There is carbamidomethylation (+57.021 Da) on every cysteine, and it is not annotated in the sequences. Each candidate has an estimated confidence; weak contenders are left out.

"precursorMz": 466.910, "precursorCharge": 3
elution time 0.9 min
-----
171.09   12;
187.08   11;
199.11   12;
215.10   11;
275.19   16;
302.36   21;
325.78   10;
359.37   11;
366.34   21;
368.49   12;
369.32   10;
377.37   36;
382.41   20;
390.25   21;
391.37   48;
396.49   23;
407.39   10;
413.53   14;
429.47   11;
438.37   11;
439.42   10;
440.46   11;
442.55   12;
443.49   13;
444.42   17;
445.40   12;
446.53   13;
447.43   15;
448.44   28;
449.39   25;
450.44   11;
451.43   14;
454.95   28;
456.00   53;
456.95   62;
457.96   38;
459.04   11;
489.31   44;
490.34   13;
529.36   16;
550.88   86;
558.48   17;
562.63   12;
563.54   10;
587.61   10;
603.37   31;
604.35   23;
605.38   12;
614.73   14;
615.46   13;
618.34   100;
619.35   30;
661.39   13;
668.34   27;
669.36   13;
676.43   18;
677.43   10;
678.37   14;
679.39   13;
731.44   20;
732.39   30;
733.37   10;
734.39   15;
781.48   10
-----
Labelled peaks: 275.19 y3 +AGK; 390.25 b3 +ELF; 215.10 a2; 391.37 y7²⁺ or b6²⁺; 618.34 y6 or b5; 781.48 y7 or b6
Best match: ELFDLYSKQAGK
P(correct): 0.85
Lower-ranked matches: nothing close
Modifications: none | Elemental formula: C64H99N15O20 | Theoretical neutral mass: 1397.7191 Da | Share of listed intensity explained: 15% | Bond coverage: 2 of 11 | Precursor neutral mass: 1397.708 Da

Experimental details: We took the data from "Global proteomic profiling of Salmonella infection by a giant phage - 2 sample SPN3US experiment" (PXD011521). The digest was prepared with trypsin. The peptides were measured on LTQ Orbitrap Velos. Fragments were measured at unit resolution, so match them within 0.5 m/z.